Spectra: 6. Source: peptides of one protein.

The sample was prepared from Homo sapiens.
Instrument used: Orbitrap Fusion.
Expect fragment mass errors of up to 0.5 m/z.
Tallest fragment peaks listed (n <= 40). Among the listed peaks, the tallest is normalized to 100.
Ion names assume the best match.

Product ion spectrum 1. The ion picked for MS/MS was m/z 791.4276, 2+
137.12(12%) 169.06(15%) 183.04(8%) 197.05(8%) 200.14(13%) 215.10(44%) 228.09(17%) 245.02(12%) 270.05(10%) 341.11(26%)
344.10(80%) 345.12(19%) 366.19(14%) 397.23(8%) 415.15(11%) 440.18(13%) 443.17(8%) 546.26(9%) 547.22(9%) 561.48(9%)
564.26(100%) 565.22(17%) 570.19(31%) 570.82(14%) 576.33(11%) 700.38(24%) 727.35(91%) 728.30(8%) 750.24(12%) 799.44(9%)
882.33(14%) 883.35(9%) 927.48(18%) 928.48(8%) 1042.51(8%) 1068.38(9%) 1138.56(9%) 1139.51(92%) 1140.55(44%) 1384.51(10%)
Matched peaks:
564.26  y5
700.38  y6
799.44  y7
927.48  y9
1042.51  y10
1139.51  y11
570.19  y11^2
215.10  b2
344.10  b3
443.17  b4
882.33  b9
137.12  y1-H2O
546.26  y5-H2O
561.48  y11-H2O^2
197.05  b2-H2O
415.15  a4
565.22  y5+i
883.35  b9+i
928.48  y9+i
1140.55  y11+i
Putative peptide: VDEVPDGAVK[+8.0142]PPTNK[+8.0142]
Match confidence: 0.99

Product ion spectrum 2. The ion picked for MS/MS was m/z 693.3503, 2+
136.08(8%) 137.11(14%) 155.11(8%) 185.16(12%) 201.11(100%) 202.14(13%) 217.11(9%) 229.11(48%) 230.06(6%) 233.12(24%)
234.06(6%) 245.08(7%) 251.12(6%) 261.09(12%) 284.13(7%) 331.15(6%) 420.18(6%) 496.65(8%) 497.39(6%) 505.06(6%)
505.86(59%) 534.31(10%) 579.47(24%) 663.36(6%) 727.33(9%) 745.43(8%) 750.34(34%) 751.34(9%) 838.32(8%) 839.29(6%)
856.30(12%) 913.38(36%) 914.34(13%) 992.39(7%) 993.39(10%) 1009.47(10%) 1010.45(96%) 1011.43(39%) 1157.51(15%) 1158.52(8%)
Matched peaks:
155.11  y1
284.13  y2
420.18  y3
534.31  y4
663.36  y5
750.34  y6
913.38  y7
1010.45  y8
505.86  y8^2
1157.51  y9
579.47  y9^2
229.11  b2
137.11  y1-H2O
992.39  y8-H2O
993.39  y8-NH3
201.11  a2
136.08  Y immonium
751.34  y6+i
914.34  y7+i
1011.43  y8+i
1158.52  y9+i
Putative peptide: DIFPYSENK[+8.0142]EK[+8.0142]
Match confidence: 0.99

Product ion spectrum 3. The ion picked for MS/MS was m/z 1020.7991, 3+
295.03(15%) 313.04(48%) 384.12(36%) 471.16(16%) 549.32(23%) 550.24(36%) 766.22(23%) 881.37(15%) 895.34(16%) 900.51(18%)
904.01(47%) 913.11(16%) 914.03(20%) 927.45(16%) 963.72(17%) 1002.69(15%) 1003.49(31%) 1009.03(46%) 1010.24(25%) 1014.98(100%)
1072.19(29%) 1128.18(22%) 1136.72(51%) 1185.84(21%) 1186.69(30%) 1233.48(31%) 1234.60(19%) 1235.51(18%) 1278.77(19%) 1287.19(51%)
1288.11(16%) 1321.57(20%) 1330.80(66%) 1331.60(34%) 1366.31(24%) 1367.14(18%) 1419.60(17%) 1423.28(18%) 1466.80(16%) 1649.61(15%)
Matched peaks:
550.24  y4
766.22  y6
881.37  y7
1233.48  y10
1419.60  y12
1649.61  y14
1072.19  y18^2
1136.72  y19^2
1185.84  y20^2
1287.19  y22^2
1330.80  y23^2
1366.31  y24^2
1423.28  y25^2
1466.80  y26^2
1321.57  y23-H2O^2
313.04  b3-NH3
471.16  b5-NH3
384.12  b4-NH3 or y6^2
1014.98  prec-H2O^3
1234.60  y10+i
Putative peptide: QSNASSDVEVEEK[+8.0142]ETSVSK[+8.0142]EDTDHEEK[+8.0142]
Match confidence: 0.99

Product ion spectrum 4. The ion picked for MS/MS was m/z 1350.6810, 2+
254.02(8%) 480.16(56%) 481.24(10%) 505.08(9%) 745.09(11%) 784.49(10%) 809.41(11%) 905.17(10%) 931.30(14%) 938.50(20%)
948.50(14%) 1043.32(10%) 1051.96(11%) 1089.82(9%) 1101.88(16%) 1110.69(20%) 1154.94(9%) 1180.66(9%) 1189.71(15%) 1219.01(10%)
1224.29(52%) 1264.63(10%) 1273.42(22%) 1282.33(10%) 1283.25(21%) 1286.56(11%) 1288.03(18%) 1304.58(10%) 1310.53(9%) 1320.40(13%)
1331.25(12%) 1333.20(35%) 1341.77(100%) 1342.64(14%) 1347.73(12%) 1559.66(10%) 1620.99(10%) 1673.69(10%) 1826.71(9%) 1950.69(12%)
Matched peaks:
254.02  y2
480.16  y4
809.41  y7
938.50  y8
1189.71  y10
1559.66  y13
1219.01  y20^2
1224.29  b20^2
1286.56  y11-NH3
505.08  b4-H2O
1341.77  prec-H2O^2
481.24  y4+i
Putative peptide: K[+8.0142]QEEQMETEQQNK[+8.0142]DEGK[+8.0142]K[+8.0142]PEVK[+8.0142]
Match confidence: 0.99

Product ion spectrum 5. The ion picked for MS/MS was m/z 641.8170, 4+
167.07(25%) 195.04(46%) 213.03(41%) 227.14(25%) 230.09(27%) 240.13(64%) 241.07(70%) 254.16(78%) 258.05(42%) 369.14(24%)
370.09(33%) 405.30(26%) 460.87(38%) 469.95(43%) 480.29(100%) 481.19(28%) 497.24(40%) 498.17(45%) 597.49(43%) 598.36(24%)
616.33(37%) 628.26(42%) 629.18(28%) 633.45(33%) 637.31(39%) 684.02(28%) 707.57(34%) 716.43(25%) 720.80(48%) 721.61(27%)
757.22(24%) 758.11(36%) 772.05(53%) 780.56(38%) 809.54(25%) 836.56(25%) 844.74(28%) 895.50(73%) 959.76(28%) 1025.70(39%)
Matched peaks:
254.16  y2
480.29  y4
616.33  y5
809.54  y7
405.30  y7^2
469.95  y8^2
716.43  y12^2
780.56  y13^2
844.74  y14^2
895.50  y15^2
597.49  y15^3
959.76  y16^2
1025.70  y17^2
684.02  y17^3
258.05  b2
369.14  b3-H2O
757.22  b6-H2O
230.09  a2
637.31  prec-H2O^4
481.19  y4+i
Putative peptide: QEEQMETEQQNK[+8.0142]DEGK[+8.0142]K[+8.0142]PEVK[+8.0142]
Match confidence: 0.99

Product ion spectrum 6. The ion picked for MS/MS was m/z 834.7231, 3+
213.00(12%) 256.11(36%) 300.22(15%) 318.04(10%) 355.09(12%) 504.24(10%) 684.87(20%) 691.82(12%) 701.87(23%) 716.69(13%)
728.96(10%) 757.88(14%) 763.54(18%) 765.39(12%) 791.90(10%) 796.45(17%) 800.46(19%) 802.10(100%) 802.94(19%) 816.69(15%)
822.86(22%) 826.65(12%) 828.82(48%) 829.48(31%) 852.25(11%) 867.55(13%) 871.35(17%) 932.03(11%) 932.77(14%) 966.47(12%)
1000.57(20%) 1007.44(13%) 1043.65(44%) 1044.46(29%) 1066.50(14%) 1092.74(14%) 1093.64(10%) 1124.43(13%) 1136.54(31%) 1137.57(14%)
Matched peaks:
256.11  y2
355.09  y3
800.46  y7
871.35  y8
1007.44  y9
1136.54  y10
701.87  y12^2
867.55  y15^2
932.03  y16^2
1043.65  y18^2
791.90  y21^3
318.04  b3
504.24  b5
816.69  b14^2
852.25  b15^2
1124.43  b20^2
213.00  b2-H2O
300.22  y5^2 or b3-H2O
828.82  prec-H2O^3
1137.57  y10+i
Putative peptide: ETSVSK[+8.0142]EDTDHEEK[+8.0142]ASNEDVTK[+8.0142]
Match confidence: 0.99

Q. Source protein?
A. PC4 and SFRS1-interacting protein (PSIP1, O75475).

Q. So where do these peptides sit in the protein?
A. VDEVPDGAVKPPTNK (25-39), DIFPYSENKEK (57-67), QSNASSDVEVEEKETSVSKEDTDHEEK (101-127), ETSVSKEDTDHEEKASNEDVTK (114-135), KQEEQMETEQQNKDEGKKPEVK (317-338), QEEQMETEQQNKDEGKKPEVK (318-338).

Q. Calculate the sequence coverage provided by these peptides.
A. 16% (83 of 530 residues).